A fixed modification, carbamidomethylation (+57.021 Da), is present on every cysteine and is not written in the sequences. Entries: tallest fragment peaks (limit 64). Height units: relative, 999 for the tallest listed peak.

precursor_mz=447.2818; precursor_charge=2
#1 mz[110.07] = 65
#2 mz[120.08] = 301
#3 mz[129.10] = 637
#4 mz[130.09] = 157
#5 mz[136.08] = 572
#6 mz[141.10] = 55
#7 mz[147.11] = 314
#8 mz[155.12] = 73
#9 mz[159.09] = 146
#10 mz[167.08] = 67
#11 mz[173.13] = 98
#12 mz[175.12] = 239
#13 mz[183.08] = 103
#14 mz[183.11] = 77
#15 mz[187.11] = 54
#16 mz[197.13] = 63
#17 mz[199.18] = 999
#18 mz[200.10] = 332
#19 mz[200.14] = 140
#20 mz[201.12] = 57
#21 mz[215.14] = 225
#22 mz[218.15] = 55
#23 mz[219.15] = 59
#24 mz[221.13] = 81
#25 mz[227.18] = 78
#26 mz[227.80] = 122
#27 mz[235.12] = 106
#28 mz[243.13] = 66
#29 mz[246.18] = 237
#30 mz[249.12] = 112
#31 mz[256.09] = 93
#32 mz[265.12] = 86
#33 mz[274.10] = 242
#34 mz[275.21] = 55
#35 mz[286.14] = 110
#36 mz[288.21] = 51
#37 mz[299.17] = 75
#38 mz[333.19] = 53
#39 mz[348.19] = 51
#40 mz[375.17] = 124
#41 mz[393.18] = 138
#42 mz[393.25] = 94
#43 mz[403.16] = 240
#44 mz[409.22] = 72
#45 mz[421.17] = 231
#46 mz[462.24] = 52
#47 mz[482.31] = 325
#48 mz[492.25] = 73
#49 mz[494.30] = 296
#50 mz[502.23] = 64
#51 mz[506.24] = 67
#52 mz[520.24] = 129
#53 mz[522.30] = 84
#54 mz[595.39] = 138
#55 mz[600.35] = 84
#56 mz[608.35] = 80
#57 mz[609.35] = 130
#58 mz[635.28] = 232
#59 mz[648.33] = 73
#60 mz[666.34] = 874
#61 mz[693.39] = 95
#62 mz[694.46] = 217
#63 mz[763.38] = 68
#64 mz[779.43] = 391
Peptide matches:
* AQVLPPLR (high, 90%)
Modifications: none | Molecular formula: C41H72N12O10 | Precursor mass error: -0.4 ppm | Bonds covered: 5 of 7 | Protein match: Chaperone Ric-8A (Ric8a, Q3TIR3) | Protein's organism: Mus musculus
Peaks accounted for: 175.12 -> y1, 183.08 -> b2-NH3, 200.10 -> b2, 288.21 -> y2, 299.17 -> b3, 482.31 -> y4, 595.39 -> y5, 694.46 -> y6

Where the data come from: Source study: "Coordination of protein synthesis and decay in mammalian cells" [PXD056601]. This one is from Mus musculus. For digestion, trypsin was used. Instrument used: Orbitrap Exploris 480. Fragmentation used: HCD.